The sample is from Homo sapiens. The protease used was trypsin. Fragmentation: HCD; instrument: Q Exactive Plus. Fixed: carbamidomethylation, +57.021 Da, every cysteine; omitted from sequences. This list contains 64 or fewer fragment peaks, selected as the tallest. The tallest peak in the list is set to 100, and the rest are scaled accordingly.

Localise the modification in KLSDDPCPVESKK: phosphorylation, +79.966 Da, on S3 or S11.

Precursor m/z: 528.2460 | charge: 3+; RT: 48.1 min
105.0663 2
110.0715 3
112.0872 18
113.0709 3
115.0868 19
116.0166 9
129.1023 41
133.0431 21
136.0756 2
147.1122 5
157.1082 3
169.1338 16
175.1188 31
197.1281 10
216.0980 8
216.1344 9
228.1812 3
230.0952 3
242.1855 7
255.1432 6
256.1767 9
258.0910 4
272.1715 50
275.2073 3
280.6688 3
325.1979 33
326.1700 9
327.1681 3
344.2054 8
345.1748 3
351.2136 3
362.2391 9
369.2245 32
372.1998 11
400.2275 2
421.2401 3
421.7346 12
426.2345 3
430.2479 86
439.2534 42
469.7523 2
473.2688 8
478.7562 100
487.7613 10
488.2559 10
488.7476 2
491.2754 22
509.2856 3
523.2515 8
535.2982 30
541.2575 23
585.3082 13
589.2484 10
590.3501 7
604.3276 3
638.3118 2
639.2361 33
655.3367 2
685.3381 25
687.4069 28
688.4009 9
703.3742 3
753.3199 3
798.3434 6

The residue carrying it is S3: KLS(ph)DDPCPVESKK. Ion(s) y4 at 491.2754, b5 at 639.2361 and y6 at 687.4069: match for S3, no match for S11.

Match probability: 0.99
Ion assignments: y1-H2O = 129.1023, Imm-C(cam) = 133.0431, y1 = 147.1122, b2 = 242.1855, y2 = 275.2073, y6^2 = 344.2054, y3 = 362.2391, b4-H3PO4 = 426.2345, y4-H2O = 473.2688, y4 = 491.2754, b5-H3PO4 = 541.2575, y5 = 590.3501, b6-H3PO4 = 638.3118, b5 = 639.2361, y6 = 687.4069, b7-H3PO4 = 798.3434